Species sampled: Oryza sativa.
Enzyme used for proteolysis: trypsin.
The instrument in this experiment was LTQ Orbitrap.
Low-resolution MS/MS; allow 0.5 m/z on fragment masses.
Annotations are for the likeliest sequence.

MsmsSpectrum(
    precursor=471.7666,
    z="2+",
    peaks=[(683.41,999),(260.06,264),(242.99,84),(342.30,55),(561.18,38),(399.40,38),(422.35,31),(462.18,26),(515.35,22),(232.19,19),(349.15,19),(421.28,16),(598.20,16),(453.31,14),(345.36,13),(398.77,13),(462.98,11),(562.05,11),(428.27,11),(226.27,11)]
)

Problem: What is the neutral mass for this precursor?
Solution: 941.519 Da, i.e. (m/z − 1.00728) × 2.

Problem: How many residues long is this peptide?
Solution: The peptide has 9 residues.

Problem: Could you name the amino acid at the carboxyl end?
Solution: Arginine, R.

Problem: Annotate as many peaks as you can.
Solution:
515.35	y5
683.41	y7
342.30	y7^2+
422.35	y8^2+
260.06	b2
242.99	b2-17

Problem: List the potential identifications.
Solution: VC[Carbamidomethyl]PAGLAVR
Confidence in the match: 90%
Runners-up: SGDPALRAR (10%)
More than one peptide fits the precursor and some of the fragments.

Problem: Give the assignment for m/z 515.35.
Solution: m/z 515.35 is due to y5, that is, the last 5 residues (GLAVR), charge 1+.

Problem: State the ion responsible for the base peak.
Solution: The ion at m/z 683.41 is y7, corresponding to the last 7 residues (PAGLAVR), charge 1+.

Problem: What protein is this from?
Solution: Os06g0691200 protein (Os06g0691200, Q654Y4), residues 163 to 171.